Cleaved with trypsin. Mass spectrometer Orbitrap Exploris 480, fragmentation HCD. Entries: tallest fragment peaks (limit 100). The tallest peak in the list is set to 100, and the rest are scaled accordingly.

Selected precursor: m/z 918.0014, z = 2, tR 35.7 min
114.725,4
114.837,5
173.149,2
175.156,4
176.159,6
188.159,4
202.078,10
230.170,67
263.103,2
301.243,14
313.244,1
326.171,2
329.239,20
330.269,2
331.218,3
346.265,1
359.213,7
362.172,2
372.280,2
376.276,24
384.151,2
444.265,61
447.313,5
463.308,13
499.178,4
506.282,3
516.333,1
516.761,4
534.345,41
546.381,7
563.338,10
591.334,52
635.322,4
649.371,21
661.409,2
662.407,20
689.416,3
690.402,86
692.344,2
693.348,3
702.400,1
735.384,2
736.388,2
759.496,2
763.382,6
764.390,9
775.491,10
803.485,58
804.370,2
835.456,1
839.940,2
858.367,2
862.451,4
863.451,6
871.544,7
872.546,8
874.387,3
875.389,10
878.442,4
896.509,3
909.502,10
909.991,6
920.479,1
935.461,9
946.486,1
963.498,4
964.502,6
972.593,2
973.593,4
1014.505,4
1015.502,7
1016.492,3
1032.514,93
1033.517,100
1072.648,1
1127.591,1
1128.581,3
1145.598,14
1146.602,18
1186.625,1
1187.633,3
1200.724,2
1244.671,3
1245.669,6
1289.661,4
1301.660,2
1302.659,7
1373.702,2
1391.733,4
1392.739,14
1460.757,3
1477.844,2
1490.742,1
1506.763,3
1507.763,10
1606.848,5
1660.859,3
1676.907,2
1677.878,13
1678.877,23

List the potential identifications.
#1 (+229.16)-VDFVIPGNDDASK(+229.16) [very high, 99%]

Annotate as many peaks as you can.
y1 (376.276) | y2 (463.308) | y3 (534.345) | y4 (649.371) | y6 (878.442) | y7 (935.461) | y8 (1032.514) | y8^2 (516.761) | y9 (1145.598) | y10 (1244.671) | y11 (1391.733) | y12 (1506.763) | b1 (329.239) | b2 (444.265) | b3 (591.334) | b4 (690.402) | b5 (803.485) | b9 (1186.625) | b10 (1301.660) | y3-H2O (516.333) | y8-H2O (1014.505) | y9-H2O (1127.591) | y9-NH3 (1128.581) | a1 (301.243) | a3 (563.338) | a4 (662.407) | a5 (775.491) | int. DF (263.103) | int. DFV (362.172) | int. PGND (384.151) | int. PGNDD (499.178) | cleaved tag (230.170) | y8+i (1033.517) | y9+i (1146.602)

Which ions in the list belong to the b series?
b1, b2, b3, b4, b5, b9 and b10.

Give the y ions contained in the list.
y1, y2, y3, y4, y6, y7, y8, y9, y10, y11 and y12.

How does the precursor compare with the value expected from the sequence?
The error is +0.2 ppm relative to the theoretical m/z of 918.0012.